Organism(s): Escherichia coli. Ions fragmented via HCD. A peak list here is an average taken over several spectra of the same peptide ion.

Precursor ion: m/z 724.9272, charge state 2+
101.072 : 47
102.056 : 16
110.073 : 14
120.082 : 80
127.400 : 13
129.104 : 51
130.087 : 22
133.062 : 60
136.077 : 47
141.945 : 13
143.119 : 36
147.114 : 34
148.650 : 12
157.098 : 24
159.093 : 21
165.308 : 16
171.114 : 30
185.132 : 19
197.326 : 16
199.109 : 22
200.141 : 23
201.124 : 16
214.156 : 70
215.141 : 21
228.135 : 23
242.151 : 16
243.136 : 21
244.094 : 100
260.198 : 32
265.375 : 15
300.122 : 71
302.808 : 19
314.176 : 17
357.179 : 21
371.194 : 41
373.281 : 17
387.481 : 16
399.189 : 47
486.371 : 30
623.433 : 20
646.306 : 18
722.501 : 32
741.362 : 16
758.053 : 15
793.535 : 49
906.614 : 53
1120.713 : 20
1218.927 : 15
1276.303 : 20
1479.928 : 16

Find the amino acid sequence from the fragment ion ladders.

The precursor m/z of 724.9272 at charge 2+ translates to a neutral mass of 1447.840 Da.

With water plus a proton (19.018) as the starting point, the y ladder from the C-terminus reads:
y1 147.114: +128.096 = K
y2 260.198: +113.084 = L/I
y3 373.281: +113.083 = L/I
y4 486.371: +113.090 = L/I
y5 623.433: +137.062 = H
y6 722.501: +99.068 = V
y7 793.535: +71.034 = A
y8 906.614: +113.079 = L/I
y10 1120.713: +214.099 = tentatively D + V, order unknown
From the last y ion to the whole peptide (MH+): 328.13 = an open gap

Reading, N- to C-terminus: [328.13 Da][214.099 Da]LAVHLLLK (unresolved stretches are given as masses). I and L are not distinguished.

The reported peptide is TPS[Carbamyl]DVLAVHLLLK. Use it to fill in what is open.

Gap 328.13 -> TPS[Carbamyl] (328.138)
Gap 214.099 -> DV (214.095)
Total: 1447.840 Da calculated, 1447.840 Da from the precursor.

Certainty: 99%
Peak assignments:
ion	m/z
y(1) +K	147.114
y(2) +L	260.198
y(3) +L	373.281
y(4) +L	486.371
y(5) +H	623.433
y(6) +V	722.501
y(7) +A	793.535
y(8) +L	906.614
y(10) +DV	1120.713
b(2) +TP	199.109
y(1)-H2O	129.104
y(1)-NH3	130.087
a(2)	171.114
H immonium	110.073